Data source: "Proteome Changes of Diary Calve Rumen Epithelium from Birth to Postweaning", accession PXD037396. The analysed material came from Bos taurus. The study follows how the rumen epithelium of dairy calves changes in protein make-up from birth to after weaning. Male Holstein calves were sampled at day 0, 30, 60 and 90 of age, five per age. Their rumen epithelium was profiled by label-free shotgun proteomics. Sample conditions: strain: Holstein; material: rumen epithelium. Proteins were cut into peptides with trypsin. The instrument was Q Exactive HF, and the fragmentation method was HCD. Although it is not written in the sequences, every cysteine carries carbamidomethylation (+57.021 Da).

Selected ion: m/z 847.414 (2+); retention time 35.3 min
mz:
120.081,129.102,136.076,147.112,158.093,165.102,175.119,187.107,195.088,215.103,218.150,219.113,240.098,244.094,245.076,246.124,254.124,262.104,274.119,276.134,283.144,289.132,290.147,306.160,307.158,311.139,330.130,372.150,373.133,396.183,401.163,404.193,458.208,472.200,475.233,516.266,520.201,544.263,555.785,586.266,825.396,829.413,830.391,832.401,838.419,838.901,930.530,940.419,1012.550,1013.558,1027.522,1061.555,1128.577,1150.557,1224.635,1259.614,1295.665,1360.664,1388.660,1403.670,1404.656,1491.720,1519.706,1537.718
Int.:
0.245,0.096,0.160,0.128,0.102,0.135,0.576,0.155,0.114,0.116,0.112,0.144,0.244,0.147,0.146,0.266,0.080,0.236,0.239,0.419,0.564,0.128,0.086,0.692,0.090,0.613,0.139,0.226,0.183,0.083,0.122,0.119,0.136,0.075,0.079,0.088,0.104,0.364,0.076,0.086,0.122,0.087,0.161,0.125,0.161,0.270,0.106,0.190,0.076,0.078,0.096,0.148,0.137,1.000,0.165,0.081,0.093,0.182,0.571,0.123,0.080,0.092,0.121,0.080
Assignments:
175.119 y_1 +R
306.160 y_2 +M
940.419 y_8
1150.557 y_10 +PI
274.119 b_2 +SW
544.263 b_4 +NR
1027.522 b_9
1128.577 b_10 +T
1259.614 b_11 +M
1388.660 b_12 +E
1519.706 b_13 +M
158.093 y_1-NH3
289.132 y_2-NH3
1403.670 y_12-NH3
555.785 b_10-H2O++
246.124 a_2
516.266 a_4
1360.664 a_12
838.901 parent-NH3++
187.107 SV internal
Candidate: SWNRPISSVTMEMR (confident)
Formula: C71H116N22O22S2
Calculated mass: 1692.8076 Da
Bond coverage: 8 of 13
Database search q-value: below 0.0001
Protein match: Mucin-21 (A0AAA9S8N5)
Taxon: Bos taurus